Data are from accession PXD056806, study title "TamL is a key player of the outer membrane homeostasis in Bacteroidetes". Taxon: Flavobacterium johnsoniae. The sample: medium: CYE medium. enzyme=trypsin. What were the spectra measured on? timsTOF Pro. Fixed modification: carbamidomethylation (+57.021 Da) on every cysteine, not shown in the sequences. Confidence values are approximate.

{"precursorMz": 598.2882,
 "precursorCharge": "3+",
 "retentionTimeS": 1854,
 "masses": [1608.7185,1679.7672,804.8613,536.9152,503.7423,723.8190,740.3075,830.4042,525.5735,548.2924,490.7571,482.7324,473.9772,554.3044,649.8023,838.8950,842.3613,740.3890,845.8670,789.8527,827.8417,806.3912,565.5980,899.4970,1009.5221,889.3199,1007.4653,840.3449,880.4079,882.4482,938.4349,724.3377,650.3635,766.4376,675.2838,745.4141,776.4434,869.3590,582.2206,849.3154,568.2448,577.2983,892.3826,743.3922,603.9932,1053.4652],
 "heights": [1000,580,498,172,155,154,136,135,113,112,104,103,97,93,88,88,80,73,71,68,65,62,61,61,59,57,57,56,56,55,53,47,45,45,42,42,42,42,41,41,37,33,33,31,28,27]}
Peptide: IAYFYEHENSNIHR 90%
Modified residues: none; Chemical formula: C81H113N23O24; Calculated monoisotopic mass: 1791.8329 Da; Mass error: +5.5 ppm; Explained intensity: 50%; Backbone bonds with an ion: 5 of 13
Peak assignments:
* 740.39 = y6
* 503.74 = y8++
* 649.80 = y10++
* 1608.72 = y12
* 804.86 = y12++
* 536.92 = y12+++
* 1679.77 = y13
* 1053.47 = b8